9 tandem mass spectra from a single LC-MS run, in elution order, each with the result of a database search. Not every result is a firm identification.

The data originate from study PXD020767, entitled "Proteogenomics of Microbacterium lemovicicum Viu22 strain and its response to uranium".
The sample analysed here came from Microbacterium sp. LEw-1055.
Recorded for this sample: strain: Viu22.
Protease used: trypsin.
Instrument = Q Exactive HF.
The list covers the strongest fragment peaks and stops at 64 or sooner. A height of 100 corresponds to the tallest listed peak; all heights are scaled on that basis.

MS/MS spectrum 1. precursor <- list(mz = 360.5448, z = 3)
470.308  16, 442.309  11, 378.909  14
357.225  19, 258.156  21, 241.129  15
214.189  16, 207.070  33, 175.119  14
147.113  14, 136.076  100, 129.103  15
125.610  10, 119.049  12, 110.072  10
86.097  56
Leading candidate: TRVLYGGSVK
Estimated probability: 90%
Competing matches: nothing close
Calculated monoisotopic mass: 1078.6135 Da; Cleavages seen: 4 of 9; Neutral mass: 1078.613 Da
Ion assignments:
470.308  16 (b4), 442.309  11 (n/a), 378.909  14 (n/a)
357.225  19 (b3), 258.156  21 (b2), 241.129  15 (b2-NH3)
214.189  16 (n/a), 207.070  33 (n/a), 175.119  14 (n/a)
147.113  14 (y1), 136.076  100 (Y immonium), 129.103  15 (y1-H2O)
125.610  10 (n/a), 119.049  12 (n/a), 110.072  10 (n/a)
86.097  56 (L/I immonium)

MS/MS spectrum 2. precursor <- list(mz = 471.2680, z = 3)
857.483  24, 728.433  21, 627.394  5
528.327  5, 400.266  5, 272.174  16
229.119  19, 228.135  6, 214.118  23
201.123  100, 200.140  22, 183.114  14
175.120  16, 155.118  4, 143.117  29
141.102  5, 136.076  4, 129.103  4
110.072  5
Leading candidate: DLVNLETVQKPR
Estimated probability: 99%
Competing matches: nothing close
Calculated monoisotopic mass: 1410.7831 Da; Cleavages seen: 8 of 11; Neutral mass: 1410.782 Da
Ion assignments:
857.483  24 (y7), 728.433  21 (y6), 627.394  5 (y5)
528.327  5 (y4), 400.266  5 (y3), 272.174  16 (y2)
229.119  19 (b2), 228.135  6 (internal-NL), 214.118  23 (internal-VN)
201.123  100 (a2), 200.140  22 (internal-NL-CO), 183.114  14 (n/a)
175.120  16 (y1), 155.118  4 (n/a), 143.117  29 (n/a)
141.102  5 (n/a), 136.076  4 (n/a), 129.103  4 (n/a)
110.072  5 (n/a)

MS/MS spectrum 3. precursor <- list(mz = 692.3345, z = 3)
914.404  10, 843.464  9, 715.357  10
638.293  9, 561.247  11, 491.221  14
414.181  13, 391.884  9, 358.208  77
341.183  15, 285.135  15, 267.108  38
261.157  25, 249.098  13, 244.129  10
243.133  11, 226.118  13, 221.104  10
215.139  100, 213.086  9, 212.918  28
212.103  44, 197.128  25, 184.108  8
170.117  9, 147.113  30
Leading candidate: EIEHFFEHYKDLEPNK
Estimated probability: 90%
Competing matches: nothing close
Calculated monoisotopic mass: 2073.9796 Da; Cleavages seen: 7 of 15; Neutral mass: 2073.982 Da
Ion assignments:
914.404  10 (b7-H2O), 843.464  9 (y7), 715.357  10 (y6)
638.293  9 (b5-H2O), 561.247  11 (internal-EHFF), 491.221  14 (b4-H2O)
414.181  13 (n/a), 391.884  9 (n/a), 358.208  77 (y3)
341.183  15 (y3-NH3), 285.135  15 (internal-HF), 267.108  38 (internal-EH)
261.157  25 (y2), 249.098  13 (internal-EH-H2O), 244.129  10 (y4²⁺)
243.133  11 (b2), 226.118  13 (n/a), 221.104  10 (n/a)
215.139  100 (a2), 213.086  9 (n/a), 212.918  28 (n/a)
212.103  44 (internal-PN), 197.128  25 (n/a), 184.108  8 (internal-PN-CO)
170.117  9 (n/a), 147.113  30 (y1)

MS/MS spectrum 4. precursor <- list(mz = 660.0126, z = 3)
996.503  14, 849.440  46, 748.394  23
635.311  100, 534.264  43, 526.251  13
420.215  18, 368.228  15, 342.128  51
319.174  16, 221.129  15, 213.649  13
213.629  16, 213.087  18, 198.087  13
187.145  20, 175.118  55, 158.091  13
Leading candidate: LKPDELAGGTFTLTNTGSR
Estimated probability: 90%
Competing matches: nothing close
Calculated monoisotopic mass: 1977.0167 Da; Cleavages seen: 8 of 18; Neutral mass: 1977.016 Da
Ion assignments:
996.503  14 (y9), 849.440  46 (y8), 748.394  23 (y7)
635.311  100 (y6), 534.264  43 (y5), 526.251  13 (internal-PDELA)
420.215  18 (y4), 368.228  15 (n/a), 342.128  51 (internal-PDE)
319.174  16 (y3), 221.129  15 (n/a), 213.649  13 (n/a)
213.629  16 (n/a), 213.087  18 (internal-PD), 198.087  13 (n/a)
187.145  20 (n/a), 175.118  55 (y1), 158.091  13 (y1-NH3)

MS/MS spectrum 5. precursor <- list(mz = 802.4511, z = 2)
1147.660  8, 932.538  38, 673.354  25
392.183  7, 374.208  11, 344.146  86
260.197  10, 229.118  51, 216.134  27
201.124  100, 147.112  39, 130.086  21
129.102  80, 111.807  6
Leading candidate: DLDISKPIYVEAIK
Estimated probability: 90%
Competing matches: nothing close
Calculated monoisotopic mass: 1602.8869 Da; Cleavages seen: 6 of 13; Neutral mass: 1602.888 Da
Ion assignments:
1147.660  8 (y10), 932.538  38 (y8), 673.354  25 (internal-PIYVEA)
392.183  7 (internal-YVE), 374.208  11 (internal-PIY), 344.146  86 (b3)
260.197  10 (y2), 229.118  51 (b2), 216.134  27 (internal-SK)
201.124  100 (a2), 147.112  39 (y1), 130.086  21 (y1-NH3)
129.102  80 (y1-H2O), 111.807  6 (n/a)

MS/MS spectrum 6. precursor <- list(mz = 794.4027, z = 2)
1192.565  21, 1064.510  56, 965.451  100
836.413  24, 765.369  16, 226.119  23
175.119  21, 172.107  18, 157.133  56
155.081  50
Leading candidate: ALGGPGAVEAMWTTAR
Estimated probability: 90%
Competing matches: nothing close
Calculated monoisotopic mass: 1586.7875 Da; Cleavages seen: 6 of 15; Neutral mass: 1586.791 Da
Ion assignments:
1192.565  21 (y11), 1064.510  56 (y9), 965.451  100 (y8)
836.413  24 (y7), 765.369  16 (y6), 226.119  23 (internal-PGA)
175.119  21 (y1), 172.107  18 (n/a), 157.133  56 (a2)
155.081  50 (internal-GP)

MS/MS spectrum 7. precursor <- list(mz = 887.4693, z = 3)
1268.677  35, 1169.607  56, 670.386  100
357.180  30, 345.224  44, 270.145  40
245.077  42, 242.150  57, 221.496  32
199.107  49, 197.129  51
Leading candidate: VPTASIETVVSGHNVQEELPVELGR
Estimated probability: 60%
Competing matches: nothing close
Neutral mass: 2659.386 Da
Ion assignments:
1268.677  35 (y11), 1169.607  56 (y10), 670.386  100 (y6)
357.180  30 (n/a), 345.224  44 (y3), 270.145  40 (internal-PTA)
245.077  42 (n/a), 242.150  57 (n/a), 221.496  32 (n/a)
199.107  49 (internal-PT), 197.129  51 (b2)

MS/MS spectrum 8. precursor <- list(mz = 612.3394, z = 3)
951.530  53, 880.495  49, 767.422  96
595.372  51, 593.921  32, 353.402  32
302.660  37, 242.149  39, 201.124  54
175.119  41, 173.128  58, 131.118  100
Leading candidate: LQSLVDDLALGDAVHLR
Estimated probability: 90%
Competing matches: nothing close
Calculated monoisotopic mass: 1833.9949 Da; Cleavages seen: 6 of 16; Neutral mass: 1833.996 Da
Ion assignments:
951.530  53 (y9), 880.495  49 (y8), 767.422  96 (y7)
595.372  51 (y5), 593.921  32 (n/a), 353.402  32 (n/a)
302.660  37 (n/a), 242.149  39 (b2), 201.124  54 (internal-SL)
175.119  41 (y1), 173.128  58 (internal-SL-CO), 131.118  100 (n/a)

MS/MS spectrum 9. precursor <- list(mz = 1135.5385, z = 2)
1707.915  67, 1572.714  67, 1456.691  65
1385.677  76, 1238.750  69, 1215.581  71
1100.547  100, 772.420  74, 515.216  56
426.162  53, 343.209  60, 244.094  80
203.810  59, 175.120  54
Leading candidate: AEDGAAALDAAVDAAADWAATPAR
Estimated probability: 90%
Competing matches: nothing close
Calculated monoisotopic mass: 2269.0611 Da; Cleavages seen: 8 of 23; Neutral mass: 2269.062 Da
Ion assignments:
1707.915  67 (n/a), 1572.714  67 (n/a), 1456.691  65 (y15)
1385.677  76 (y14), 1238.750  69 (n/a), 1215.581  71 (y12)
1100.547  100 (y11), 772.420  74 (y7), 515.216  56 (b6)
426.162  53 (b5-H2O), 343.209  60 (y3), 244.094  80 (internal-DGA)
203.810  59 (n/a), 175.120  54 (y1)